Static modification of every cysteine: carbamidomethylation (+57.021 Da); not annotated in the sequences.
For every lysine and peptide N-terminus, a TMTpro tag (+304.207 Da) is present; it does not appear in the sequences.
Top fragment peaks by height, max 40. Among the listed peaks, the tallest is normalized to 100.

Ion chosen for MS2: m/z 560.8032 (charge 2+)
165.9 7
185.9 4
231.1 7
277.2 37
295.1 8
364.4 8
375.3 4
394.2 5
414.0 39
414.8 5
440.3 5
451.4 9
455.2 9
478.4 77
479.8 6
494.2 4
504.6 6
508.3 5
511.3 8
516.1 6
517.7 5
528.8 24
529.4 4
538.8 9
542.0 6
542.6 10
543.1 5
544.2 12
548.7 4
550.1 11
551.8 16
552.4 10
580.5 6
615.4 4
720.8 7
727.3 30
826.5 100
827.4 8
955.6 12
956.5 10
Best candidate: GFAFVEF - fairly confident
PTMs: only the fixed ones
Formula: C50[13C]7H78N8[15N]2O13
Cleavages seen: 4 of 6
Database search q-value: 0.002
Measured neutral mass: 1119.592 Da
Peptide ends: one end was not made by the enzyme
Order taken from the database: G1-A3
Identified fragments: 165.9 (y1); 295.1 (y2); 394.2 (y3); 551.8 (prec-H2O 2+); 580.5 (b3); 727.3 (b4); 826.5 (b5); 827.4 (b5 M+1); 955.6 (b6)

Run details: Organism(s): Mus musculus. The sample: material: retina; mixed conditions: nine mouse strains at 4, 12 and 18 months, both sexes, plus pooled carrier channel. Proteolysis was carried out with trypsin. Which instrument and fragmentation? Orbitrap Eclipse and CID. Low-resolution MS/MS; allow 0.5 m/z on fragment masses.